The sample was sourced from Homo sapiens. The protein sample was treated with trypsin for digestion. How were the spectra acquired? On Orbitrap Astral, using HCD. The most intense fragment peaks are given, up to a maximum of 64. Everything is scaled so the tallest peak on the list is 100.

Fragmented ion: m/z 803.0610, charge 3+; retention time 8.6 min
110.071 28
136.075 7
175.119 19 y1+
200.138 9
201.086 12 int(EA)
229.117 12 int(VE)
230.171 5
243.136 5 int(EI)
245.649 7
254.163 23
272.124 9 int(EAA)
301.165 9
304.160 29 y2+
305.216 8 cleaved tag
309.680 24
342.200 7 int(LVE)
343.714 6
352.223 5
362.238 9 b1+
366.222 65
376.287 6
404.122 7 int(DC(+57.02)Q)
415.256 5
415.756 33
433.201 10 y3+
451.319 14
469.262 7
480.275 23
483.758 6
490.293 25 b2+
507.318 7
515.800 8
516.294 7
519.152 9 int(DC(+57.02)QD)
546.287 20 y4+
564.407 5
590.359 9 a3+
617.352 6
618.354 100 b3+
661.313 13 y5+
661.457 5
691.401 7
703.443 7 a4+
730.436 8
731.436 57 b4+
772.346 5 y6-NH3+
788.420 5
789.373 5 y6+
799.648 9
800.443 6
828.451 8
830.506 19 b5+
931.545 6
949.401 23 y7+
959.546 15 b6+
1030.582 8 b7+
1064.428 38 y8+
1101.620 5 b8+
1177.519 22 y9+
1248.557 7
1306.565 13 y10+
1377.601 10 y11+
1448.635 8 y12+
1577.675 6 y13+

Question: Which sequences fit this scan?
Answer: (+304.21)-GQQLVEAAEIDC(+57.02)QDLEER (prob. 99%)